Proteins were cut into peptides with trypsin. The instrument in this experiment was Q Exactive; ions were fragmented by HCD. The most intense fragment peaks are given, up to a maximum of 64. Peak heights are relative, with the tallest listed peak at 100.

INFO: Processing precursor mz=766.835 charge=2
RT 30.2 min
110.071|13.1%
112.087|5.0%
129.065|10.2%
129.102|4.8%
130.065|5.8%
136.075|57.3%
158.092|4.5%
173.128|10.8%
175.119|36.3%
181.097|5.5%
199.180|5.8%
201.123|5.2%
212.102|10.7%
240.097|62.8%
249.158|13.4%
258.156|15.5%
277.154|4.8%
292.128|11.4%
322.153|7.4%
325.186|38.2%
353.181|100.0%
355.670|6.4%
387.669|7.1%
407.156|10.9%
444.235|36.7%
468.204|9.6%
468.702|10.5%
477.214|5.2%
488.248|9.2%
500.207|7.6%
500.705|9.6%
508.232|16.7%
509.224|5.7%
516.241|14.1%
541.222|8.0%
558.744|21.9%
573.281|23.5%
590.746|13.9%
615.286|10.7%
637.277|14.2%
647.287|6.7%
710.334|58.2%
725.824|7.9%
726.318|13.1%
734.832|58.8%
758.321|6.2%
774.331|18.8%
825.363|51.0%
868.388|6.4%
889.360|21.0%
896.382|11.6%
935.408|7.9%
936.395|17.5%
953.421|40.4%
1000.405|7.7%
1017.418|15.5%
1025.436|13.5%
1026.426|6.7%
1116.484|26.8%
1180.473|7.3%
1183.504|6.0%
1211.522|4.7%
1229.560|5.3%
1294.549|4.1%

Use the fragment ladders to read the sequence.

Precursor record: m/z 766.835 | charge 2+ | neutral mass 1531.655 Da.

For the y series, read from the C-terminus and start from water plus a proton (19.018):
y1 175.119: +156.101 = R
y2 322.153: +147.034 = M(+15.99)
y3 508.232: +186.079 = W
y4 637.277: +129.045 = E
y5 774.331: +137.054 = H
y6 889.360: +115.029 = D
y7 1017.418: +128.058 = Q
y8 1180.473: +163.055 = Y
MH+ minus the last y ion: 352.19 = a stretch of undetermined residues

The b series is read from the N-terminus and starts from a proton (1.007):
b(n) 240.097: +239.090 = a stretch of undetermined residues
b(n) 353.181: +113.084 = L/I
b(n) 516.241: +163.060 = Y
b(n) 896.382: +380.141 = a stretch of undetermined residues
b(n) 1025.436: +129.054 = E
b(n) 1211.522: +186.086 = W
From the last b ion to the whole peptide (MH+ - H2O): 303.13 = possibly M(+15.99) + R

Together the steps give <239.090>LYQDHEWM(+15.99)R, with each open stretch written as its mass. Leu and Ile weigh the same, so both are written L.

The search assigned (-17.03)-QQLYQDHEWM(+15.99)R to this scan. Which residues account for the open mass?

Gap 239.090 -> (-17.03)-QQ (239.091)
Total: 1531.651 Da calculated, 1531.655 Da from the precursor.

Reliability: 99%
Identified fragments:
110.071 → H immonium
112.087 → R-NH3 immonium
136.075 → Y immonium
158.092 → y1-NH3
175.119 → y1
212.102 → a2
240.097 → b2
249.158 → internal LY-CO
258.156 → y2-CH4SO
277.154 → internal LY
292.128 → internal YQ
322.153 → y2
325.186 → a3
353.181 → b3
355.670 → y5-CH4SO²⁺
387.669 → y5²⁺
407.156 → internal YQD
444.235 → y3-CH4SO
488.248 → a4
500.207 → y7-H2O²⁺
500.705 → y7-NH3²⁺
508.232 → y3
516.241 → b4
558.744 → y8-CH4SO²⁺
573.281 → y4-CH4SO
590.746 → y8²⁺
615.286 → y9-CH4SO²⁺
637.277 → y4
647.287 → y9²⁺
710.334 → y5-CH4SO
734.832 → precursor-CH4SO²⁺
758.321 → precursor-NH3²⁺
774.331 → y5
825.363 → y6-CH4SO
868.388 → a7
889.360 → y6
896.382 → b7
953.421 → y7-CH4SO
1000.405 → y7-NH3
1017.418 → y7
1025.436 → b8
1116.484 → y8-CH4SO
1180.473 → y8
1211.522 → b9
1229.560 → y9-CH4SO
1294.549 → b10-CH4SO